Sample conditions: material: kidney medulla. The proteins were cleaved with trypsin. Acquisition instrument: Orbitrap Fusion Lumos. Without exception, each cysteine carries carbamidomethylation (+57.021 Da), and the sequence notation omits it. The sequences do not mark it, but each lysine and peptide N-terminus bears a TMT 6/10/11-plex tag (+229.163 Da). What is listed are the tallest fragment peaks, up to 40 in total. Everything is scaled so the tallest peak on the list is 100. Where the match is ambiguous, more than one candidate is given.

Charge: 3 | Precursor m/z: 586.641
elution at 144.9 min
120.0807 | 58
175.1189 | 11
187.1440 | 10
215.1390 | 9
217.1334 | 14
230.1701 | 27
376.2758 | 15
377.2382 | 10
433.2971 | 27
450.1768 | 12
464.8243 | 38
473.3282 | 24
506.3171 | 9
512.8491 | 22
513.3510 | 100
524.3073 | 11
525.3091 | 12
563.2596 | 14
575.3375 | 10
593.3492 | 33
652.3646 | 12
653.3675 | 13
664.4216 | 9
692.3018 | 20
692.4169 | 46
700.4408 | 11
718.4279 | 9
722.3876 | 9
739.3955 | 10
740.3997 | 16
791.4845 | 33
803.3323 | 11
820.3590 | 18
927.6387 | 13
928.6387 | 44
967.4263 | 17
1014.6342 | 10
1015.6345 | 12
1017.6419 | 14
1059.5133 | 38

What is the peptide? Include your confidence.
LYSVVFQEICDR
Assignment confidence: 0.99

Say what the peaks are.
y1 +R = 175.1189, y3 +CD = 450.1768, y4 +I = 563.2596, y5 +E = 692.3018, y6 +Q = 820.3590, y7 +F = 967.4263, b2 +LY = 506.3171, b3 +S = 593.3492, b4 +V = 692.4169, b5 +V = 791.4845, y6-NH3 = 803.3323, b3-H2O = 575.3375, a4 = 664.4216, imm F = 120.0807, cleaved tag = 230.1701

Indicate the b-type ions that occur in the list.
b2, b3, b4 and b5.

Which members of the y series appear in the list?
y1, y3, y4, y5, y6 and y7.

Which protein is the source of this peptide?
Pseudouridine 5'-phosphatase (PUDP, A0ABI7VXN7), residues 145 to 156.